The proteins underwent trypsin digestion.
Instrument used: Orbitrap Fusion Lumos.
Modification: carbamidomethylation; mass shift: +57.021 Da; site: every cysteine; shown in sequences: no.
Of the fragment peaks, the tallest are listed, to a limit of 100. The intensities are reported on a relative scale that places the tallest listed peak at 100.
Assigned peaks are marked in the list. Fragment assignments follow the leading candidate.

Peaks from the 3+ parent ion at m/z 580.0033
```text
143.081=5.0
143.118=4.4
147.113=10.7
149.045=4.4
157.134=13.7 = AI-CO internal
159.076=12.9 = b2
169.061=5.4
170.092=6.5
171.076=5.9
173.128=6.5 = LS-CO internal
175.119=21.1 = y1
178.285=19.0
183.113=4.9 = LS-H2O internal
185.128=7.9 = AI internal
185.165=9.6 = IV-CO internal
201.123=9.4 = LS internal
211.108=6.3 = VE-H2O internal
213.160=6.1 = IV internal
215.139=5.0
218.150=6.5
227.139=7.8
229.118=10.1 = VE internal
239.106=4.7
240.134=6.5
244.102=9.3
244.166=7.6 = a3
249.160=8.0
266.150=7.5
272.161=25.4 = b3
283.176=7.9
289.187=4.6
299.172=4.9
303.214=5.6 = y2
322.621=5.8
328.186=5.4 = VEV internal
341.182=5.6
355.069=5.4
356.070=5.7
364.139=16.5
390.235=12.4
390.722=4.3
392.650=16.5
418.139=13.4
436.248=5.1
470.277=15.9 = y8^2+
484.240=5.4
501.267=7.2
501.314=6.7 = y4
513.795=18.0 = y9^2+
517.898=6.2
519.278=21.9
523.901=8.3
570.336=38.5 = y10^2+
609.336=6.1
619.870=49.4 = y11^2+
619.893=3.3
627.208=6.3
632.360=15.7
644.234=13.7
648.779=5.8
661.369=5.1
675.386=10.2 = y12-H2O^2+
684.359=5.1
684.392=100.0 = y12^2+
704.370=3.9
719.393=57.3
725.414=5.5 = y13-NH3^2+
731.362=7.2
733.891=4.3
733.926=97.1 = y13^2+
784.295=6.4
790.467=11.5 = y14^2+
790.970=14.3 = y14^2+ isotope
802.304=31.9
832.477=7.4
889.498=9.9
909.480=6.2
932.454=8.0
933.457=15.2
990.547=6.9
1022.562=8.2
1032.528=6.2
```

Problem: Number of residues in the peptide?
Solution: 16 residues in total.

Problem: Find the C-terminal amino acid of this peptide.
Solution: R, arginine.

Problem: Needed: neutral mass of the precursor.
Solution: From (m/z − 1.00728) × 3 we get 1736.988 Da.

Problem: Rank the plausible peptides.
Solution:
#1 SAIVEVLSPGQRPTKR, probability 99%